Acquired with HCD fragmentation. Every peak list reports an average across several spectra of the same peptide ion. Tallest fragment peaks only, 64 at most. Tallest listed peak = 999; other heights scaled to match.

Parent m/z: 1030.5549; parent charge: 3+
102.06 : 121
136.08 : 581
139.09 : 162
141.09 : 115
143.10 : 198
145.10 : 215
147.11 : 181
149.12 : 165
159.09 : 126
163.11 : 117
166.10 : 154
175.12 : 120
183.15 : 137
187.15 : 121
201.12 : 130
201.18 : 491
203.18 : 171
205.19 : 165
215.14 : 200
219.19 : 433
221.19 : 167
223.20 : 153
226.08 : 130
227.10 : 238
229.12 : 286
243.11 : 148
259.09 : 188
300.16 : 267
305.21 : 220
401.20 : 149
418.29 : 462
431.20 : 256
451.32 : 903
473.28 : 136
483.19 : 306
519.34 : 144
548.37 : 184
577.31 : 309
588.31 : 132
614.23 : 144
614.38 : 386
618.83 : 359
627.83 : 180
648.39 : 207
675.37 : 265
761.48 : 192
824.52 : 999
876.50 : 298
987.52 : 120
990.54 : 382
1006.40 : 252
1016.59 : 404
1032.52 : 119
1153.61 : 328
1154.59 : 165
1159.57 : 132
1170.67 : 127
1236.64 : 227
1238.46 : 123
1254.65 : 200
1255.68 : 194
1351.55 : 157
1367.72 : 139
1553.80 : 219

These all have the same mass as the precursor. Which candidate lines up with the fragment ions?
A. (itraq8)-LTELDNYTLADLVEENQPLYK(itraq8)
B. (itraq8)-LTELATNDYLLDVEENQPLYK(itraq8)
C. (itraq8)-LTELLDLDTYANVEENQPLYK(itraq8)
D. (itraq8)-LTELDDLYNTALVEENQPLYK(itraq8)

A, peptide (itraq8)-LTELDNYTLADLVEENQPLYK(itraq8).

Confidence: 99%
Fragment ions:
102.06 immonium E
136.08 immonium Y
300.16 int LAD
305.21 intact tag
401.20 int TLAD
418.29 b1
451.32 y1
519.34 b2
614.38 y2
648.39 b3
761.48 b4
824.52 y4
876.50 b5
990.54 b6
1153.61 b7
1154.59 b7 isotope
1236.64 b8-H2O
1254.65 b8
1255.68 b8 isotope
1367.72 b9
1553.80 b11